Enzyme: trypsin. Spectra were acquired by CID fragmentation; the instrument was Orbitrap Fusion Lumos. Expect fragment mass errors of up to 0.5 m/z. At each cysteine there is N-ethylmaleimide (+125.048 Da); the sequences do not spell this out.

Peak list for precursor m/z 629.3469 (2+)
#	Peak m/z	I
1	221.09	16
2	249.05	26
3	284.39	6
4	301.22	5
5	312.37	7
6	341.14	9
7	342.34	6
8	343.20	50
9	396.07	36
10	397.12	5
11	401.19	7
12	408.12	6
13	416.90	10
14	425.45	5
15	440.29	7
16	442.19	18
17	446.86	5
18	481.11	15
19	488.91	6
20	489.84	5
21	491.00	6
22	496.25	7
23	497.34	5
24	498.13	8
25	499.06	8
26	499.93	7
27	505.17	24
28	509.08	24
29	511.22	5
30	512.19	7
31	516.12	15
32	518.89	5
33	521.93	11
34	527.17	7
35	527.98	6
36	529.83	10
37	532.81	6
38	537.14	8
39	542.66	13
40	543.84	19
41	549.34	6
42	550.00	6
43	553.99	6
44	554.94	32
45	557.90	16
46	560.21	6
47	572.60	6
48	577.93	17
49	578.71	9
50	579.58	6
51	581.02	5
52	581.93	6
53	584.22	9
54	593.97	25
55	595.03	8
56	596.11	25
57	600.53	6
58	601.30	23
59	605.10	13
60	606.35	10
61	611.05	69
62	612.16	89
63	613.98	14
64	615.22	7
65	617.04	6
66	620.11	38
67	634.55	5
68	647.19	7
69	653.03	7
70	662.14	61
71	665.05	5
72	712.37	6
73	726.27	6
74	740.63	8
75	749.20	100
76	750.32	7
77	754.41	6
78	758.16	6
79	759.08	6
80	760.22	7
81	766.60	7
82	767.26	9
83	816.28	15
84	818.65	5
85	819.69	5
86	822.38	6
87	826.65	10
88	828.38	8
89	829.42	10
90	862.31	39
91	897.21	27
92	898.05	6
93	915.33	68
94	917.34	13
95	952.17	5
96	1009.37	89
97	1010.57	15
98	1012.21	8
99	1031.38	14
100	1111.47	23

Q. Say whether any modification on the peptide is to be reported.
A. No.

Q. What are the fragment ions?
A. 343.20 y3 +PVK; 442.19 y4 +V; 605.10 y5 +Y; 662.14 y6 +G; 749.20 y7 +S; 862.31 y8 +I; 1009.37 y9 +F; 505.17 y9^2+; 249.05 b2 +TF; 396.07 b3 +F; 509.08 b4 +I; 596.11 b5 +S; 816.28 b7 +GY; 915.33 b8 +V; 1111.47 b10 +PV; 897.21 b8-H2O; 221.09 a2; 481.11 a4; 620.11 precursor-H2O^2+; 397.12 b3 13C; 750.32 y7 13C; 898.05 b8-H2O 13C; 1010.57 y9 13C

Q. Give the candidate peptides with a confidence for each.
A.
- TFFISGYVPVK | confident, 99%